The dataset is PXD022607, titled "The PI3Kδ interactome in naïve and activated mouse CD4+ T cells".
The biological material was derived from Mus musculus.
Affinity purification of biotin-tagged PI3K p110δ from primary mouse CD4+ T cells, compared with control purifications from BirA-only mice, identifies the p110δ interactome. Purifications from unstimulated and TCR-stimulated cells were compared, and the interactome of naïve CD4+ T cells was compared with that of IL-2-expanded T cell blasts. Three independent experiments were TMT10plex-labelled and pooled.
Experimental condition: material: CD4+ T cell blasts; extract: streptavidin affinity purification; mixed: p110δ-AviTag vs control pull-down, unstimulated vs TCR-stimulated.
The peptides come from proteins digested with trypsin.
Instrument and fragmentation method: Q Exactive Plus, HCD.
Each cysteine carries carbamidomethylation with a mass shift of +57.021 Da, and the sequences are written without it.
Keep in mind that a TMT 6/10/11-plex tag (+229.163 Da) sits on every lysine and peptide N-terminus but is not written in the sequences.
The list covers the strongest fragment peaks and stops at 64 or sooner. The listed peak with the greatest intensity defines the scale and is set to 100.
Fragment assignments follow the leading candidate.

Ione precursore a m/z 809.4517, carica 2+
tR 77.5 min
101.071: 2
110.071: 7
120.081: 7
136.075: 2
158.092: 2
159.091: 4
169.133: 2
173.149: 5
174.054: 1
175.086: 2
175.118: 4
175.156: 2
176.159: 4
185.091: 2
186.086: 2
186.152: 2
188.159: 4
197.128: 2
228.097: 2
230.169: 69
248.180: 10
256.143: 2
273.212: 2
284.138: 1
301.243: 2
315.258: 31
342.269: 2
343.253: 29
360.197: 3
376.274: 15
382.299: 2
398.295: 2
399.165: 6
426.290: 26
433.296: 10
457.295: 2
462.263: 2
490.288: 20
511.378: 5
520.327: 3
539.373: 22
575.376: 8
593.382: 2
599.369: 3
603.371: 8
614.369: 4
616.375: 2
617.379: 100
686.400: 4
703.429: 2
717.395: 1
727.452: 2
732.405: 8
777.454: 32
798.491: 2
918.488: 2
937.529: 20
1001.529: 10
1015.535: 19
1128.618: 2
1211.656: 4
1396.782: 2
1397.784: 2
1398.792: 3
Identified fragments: 376.274 -> y1; 433.296 -> y2; 520.327 -> y3; 617.379 -> y4; 732.405 -> y5; 918.488 -> y6; 1015.535 -> y7; 1128.618 -> y8; 343.253 -> b1; 490.288 -> b2; 603.371 -> b3; 1001.529 -> b6; 599.369 -> y4-H2O; 1211.656 -> y9-CH4SO; 426.290 -> b2-CH4SO; 539.373 -> b3-CH4SO; 937.529 -> b6-CH4SO; 315.258 -> a1; 575.376 -> a3; 777.454 -> precursor-CH4SO 2+; 185.091 -> internal-PS; 256.143 -> internal-PW-CO; 284.138 -> internal-PW; 399.165 -> internal-PWD; 159.091 -> imm W; 230.169 -> whole tag
Leading candidate: IM(ox)LPWDPSGK 0.99
Formula: C69[13C]8H122N14[15N]2O19S | Calculated mass: 1616.9002 Da | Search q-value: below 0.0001 | Organism: Mus musculus | Residues the ladder does not order: none